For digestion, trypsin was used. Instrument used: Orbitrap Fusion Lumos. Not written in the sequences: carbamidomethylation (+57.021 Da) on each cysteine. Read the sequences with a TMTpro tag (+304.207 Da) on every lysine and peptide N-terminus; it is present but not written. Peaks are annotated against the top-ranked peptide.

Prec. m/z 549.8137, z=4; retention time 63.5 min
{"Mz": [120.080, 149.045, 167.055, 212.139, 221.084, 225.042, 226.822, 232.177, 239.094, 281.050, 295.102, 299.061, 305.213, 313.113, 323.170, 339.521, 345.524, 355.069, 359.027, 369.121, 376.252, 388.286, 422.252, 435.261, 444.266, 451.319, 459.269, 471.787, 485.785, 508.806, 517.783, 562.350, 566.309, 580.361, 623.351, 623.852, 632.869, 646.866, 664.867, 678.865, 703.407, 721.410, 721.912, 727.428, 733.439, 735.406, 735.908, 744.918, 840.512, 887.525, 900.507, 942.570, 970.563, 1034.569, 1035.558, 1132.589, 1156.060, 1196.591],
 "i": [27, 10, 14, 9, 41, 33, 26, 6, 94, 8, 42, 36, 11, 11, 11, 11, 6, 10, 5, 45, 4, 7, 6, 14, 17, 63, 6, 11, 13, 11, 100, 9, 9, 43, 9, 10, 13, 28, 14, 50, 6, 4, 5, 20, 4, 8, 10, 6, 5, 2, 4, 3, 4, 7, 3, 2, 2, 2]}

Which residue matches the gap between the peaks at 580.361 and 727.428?
For a gap of 147.067, the match is phenylalanine (F), with residue mass 147.068.

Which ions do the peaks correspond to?
b6²⁺ (517.78), y1 (451.32), b9²⁺ (678.87), y2 (580.36), imm. F (120.08), y3 (727.43), b5²⁺ (444.27), b5-H2O²⁺ (435.26), int(PPQ) (323.17), whole tag (305.21), b10²⁺ 13C (735.91), y2-H2O (562.35), b7²⁺ (566.31), b10²⁺ (735.41), y4 (840.51), b6-CH4SO (970.56), b5 (887.53)

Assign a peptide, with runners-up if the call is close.
#1 RVPETM[Oxidation]PPQLFEK: firm

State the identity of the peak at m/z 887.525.
The ion b5 gives the peak at m/z 887.525; it corresponds to the first 5 residues (RVPET), charge 1+.

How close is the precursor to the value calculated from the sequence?
The error is -0.6 ppm relative to the theoretical m/z of 549.8140.

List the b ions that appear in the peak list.
b5, b6, b7, b9 and b10.

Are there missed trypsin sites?
Cleavage did not occur after R1; the total is 1.